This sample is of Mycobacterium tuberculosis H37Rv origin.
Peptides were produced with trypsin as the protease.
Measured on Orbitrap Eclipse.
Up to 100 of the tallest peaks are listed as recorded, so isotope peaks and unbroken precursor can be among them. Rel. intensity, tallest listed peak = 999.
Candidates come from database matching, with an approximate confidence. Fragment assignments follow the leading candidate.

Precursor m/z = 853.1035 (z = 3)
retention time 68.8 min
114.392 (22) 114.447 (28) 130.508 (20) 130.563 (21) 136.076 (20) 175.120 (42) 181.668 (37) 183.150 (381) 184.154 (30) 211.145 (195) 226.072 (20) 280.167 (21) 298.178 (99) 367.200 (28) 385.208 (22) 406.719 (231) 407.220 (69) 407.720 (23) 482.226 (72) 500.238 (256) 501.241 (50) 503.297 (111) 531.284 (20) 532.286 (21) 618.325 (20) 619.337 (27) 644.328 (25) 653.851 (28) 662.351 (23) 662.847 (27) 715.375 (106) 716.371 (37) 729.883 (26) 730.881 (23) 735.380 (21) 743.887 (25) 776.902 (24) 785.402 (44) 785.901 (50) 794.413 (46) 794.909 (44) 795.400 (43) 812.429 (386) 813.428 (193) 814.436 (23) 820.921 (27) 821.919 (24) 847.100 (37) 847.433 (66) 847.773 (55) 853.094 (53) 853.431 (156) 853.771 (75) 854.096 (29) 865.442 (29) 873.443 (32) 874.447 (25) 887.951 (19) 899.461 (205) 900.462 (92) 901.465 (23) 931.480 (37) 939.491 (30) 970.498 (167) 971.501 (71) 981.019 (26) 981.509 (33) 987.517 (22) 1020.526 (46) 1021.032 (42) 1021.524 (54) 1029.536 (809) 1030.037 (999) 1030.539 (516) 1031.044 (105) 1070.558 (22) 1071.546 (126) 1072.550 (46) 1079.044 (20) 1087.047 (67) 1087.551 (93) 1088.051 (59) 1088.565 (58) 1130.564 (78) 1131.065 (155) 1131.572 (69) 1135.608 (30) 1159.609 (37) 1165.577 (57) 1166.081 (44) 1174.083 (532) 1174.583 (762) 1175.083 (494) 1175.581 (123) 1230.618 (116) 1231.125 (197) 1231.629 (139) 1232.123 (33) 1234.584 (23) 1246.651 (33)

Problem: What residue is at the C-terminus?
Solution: Residue: arginine (R).

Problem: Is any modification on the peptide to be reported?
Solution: The answer is no.

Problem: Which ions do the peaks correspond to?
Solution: 175.120 [y1 +R] | 503.297 [y4 +NTI] | 618.325 [y5 +D] | 715.375 [y6 +P] | 812.429 [y7 +P] | 406.719 [y7(2+)] | 899.461 [y8 +S] | 970.498 [y9 +A] | 1071.546 [y10 +T] | 887.951 [y16(2+)] | 931.480 [y17(2+) +S] | 981.019 [y18(2+) +V] | 1029.536 [y19(2+) +P] | 1087.047 [y20(2+) +D] | 1130.564 [y21(2+) +S] | 1174.083 [y22(2+) +S] | 1230.618 [y23(2+) +L] | 211.145 [b2 +PL] | 298.178 [b3 +S] | 385.208 [b4 +S] | 500.238 [b5 +D] | 939.491 [b9] | 1135.608 [b11 +PV] | 662.351 [b13(2+) +TS] | 743.887 [b14(2+) +Y] | 794.413 [b15(2+) +T] | 873.443 [b17(2+) +AS] | 795.400 [y7-NH3] | 1020.526 [y19-H2O(2+)] | 1165.577 [y22-NH3(2+)] | 280.167 [b3-H2O] | 367.200 [b4-H2O] | 482.226 [b5-H2O] | 735.380 [b14-NH3(2+)] | 785.402 [b15-H2O(2+)] | 785.901 [b15-NH3(2+)] | 820.921 [b16-H2O(2+)] | 183.150 [a2] | 847.100 [p-H2O(3+)] | 847.433 [p-NH3(3+)] | 136.076 [Y immonium] | 184.154 [a2 13C] | 407.220 [y7(2+) 13C] | 407.720 [y7(2+) 13C2] | 501.241 [b5 13C] | 662.847 [b13(2+) 13C] | 794.909 [b15(2+) 13C] | 813.428 [y7 13C] | 814.436 [y7 13C2] | 847.773 [p-NH3(3+) 13C] | 900.462 [y8 13C] | 901.465 [y8 13C2] | 971.501 [y9 13C] | 1021.032 [y19-H2O(2+) 13C] | 1030.037 [y19(2+) 13C] | 1030.539 [y19(2+) 13C2] | 1031.044 [y19(2+) 13C3] | 1072.550 [y10 13C] | 1087.551 [y20(2+) 13C] | 1088.051 [y20(2+) 13C2] | 1131.065 [y21(2+) 13C] | 1131.572 [y21(2+) 13C2] | 1166.081 [y22-NH3(2+) 13C] | 1174.583 [y22(2+) 13C] | 1175.083 [y22(2+) 13C2] | 1175.581 [y22(2+) 13C3] | 1231.125 [y23(2+) 13C] | 1231.629 [y23(2+) 13C2] | 1232.123 [y23(2+) 13C3]

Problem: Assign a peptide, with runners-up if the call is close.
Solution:
  PLSSDPVSRPVTSYTASPPDNTIR	confident, 99%

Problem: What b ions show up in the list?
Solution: b2, b3, b4, b5, b9, b11, b13, b14, b15 and b17.